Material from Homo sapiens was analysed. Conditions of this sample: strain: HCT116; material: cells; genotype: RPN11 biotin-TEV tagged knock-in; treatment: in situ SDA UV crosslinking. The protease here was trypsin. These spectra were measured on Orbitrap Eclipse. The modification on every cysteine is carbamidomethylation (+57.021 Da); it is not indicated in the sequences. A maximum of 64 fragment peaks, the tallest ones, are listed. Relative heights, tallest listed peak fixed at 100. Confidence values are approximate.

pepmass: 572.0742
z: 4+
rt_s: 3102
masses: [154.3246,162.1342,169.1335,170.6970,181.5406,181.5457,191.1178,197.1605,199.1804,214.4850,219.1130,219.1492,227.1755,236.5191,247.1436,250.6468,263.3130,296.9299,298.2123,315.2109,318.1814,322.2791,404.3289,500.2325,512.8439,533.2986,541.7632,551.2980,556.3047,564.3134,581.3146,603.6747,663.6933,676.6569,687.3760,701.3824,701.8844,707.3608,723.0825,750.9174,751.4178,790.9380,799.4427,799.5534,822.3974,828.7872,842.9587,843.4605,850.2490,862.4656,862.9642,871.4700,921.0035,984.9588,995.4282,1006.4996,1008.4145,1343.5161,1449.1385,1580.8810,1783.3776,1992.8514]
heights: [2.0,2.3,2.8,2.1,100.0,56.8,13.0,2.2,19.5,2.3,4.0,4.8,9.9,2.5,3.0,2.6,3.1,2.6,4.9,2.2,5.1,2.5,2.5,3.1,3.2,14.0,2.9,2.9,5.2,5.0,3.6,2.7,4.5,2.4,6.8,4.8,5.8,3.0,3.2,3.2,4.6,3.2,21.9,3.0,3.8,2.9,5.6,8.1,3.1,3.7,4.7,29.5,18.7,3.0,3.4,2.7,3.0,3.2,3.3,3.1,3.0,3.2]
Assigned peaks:
- 701.3824: y12²⁺
- 750.9174: y13²⁺
- 799.4427: y14²⁺
- 533.2986: y14³⁺
- 842.9587: y15²⁺
- 871.4700: y16²⁺
- 581.3146: y16³⁺
- 921.0035: y17²⁺
- 227.1755: b2
- 298.2123: b3
- 862.4656: y16-H2O²⁺
- 862.9642: y16-NH3²⁺
- 199.1804: a2
- 318.1814: int. AFV
- 701.8844: y12²⁺ 13C
- 751.4178: y13²⁺ 13C
- 843.4605: y15²⁺ 13C
Possible peptides:
1) IIAFVGSPVEDNEKDLVKLAK | high, 90%
Modified residues: none; Formula: C104H173N25O32; Intensity explained: 36%; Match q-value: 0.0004; From protein: 26S proteasome non-ATPase regulatory subunit 4 (PSMD4, P55036); Protein positions: 109-129; Organism: Homo sapiens; Order taken from the database: E10-K21